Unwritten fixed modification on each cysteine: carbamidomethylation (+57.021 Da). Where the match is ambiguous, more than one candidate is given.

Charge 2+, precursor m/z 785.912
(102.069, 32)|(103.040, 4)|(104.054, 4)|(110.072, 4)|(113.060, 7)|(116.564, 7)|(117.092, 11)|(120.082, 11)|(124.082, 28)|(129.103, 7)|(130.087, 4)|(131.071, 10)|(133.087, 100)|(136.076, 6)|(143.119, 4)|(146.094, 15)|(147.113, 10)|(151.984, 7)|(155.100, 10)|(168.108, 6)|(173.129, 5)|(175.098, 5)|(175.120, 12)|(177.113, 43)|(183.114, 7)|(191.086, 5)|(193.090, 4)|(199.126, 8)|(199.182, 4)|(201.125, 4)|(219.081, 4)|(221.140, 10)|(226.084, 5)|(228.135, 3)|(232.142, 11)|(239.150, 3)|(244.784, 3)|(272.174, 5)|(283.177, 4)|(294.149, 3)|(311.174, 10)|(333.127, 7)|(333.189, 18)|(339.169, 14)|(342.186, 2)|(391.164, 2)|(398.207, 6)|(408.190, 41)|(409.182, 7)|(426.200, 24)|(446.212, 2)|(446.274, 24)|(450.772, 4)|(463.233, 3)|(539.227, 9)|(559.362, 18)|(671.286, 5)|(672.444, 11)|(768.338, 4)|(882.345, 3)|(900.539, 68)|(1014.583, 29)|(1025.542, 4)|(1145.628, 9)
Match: [-17.0265]-QNLSMNPMLLLTGR
Confidence: 99%
Modifications: cyclisation to pyroglutamate on the N-terminus
Source protein: Alcohol dehydrogenase 1A (ADH1A, P07327)
Position in protein: 300-313
Protein's organism: Homo sapiens
Measured neutral mass: 1569.809 Da
Order not shown by the fragments: Q1-N2
Ions assigned: Imm-M (104.054) | internal LS-CO (173.129) | y1+ (175.120) | internal LS-H2O (183.114) | internal SM-CO (191.086) | internal LS (201.125) | internal SM (219.081) | b2+ (226.084) | internal NL (228.135) | y2+ (232.142) | a3+ (311.174) | internal SMN (333.127) | y3+ (333.189) | b3+ (339.169) | internal PML (342.186) | a4+ (398.207) | b4-H2O+ (408.190) | b4+ (426.200) | internal NLSM (446.212) | y4+ (446.274) | y8++ (450.772) | b5-H2O+ (539.227) | y5+ (559.362) | b6+ (671.286) | y6+ (672.444) | b7+ (768.338) | b8-NH3+ (882.345) | y8+ (900.539) | y9+ (1014.583) | y10+ (1145.628)

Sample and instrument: Sample species: Homo sapiens. Experimental condition: method: Q Exactive, LC-MS/MS. The experiment used HCD for fragmentation.